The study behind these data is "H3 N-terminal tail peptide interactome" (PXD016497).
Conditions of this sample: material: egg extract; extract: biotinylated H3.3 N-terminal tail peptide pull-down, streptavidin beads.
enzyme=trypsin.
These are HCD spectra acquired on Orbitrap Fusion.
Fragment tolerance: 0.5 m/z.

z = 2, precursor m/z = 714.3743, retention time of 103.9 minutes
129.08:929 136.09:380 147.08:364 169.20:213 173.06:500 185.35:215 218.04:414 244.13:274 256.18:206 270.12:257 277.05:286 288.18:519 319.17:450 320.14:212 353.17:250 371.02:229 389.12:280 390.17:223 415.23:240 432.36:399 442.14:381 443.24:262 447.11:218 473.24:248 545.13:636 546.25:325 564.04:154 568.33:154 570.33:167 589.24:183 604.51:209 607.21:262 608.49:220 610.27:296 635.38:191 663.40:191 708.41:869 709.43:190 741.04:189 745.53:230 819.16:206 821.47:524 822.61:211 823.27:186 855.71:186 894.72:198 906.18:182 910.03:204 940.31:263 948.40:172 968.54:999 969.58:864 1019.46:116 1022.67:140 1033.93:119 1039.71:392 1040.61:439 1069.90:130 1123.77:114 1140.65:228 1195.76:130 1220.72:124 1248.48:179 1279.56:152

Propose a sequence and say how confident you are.
DGDTAFLYLLTAK
Assignment confidence: 99%

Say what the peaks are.
y1-H2O = 129.08, immonium Y = 136.09, y1 = 147.08, b2 = 173.06, y2 = 218.04, b3-H2O = 270.12, b3 = 288.18, y3 = 319.17, b4-H2O = 371.02, b4 = 389.12, y4-NH3 = 415.23, y4 = 432.36, b5-H2O = 442.14, b6-H2O = 589.24, b6 = 607.21, y6 = 708.41, y6 M+1 = 709.43, y7 = 821.47, y7 M+1 = 822.61, y8 = 968.54, y9 = 1039.71, y10 = 1140.65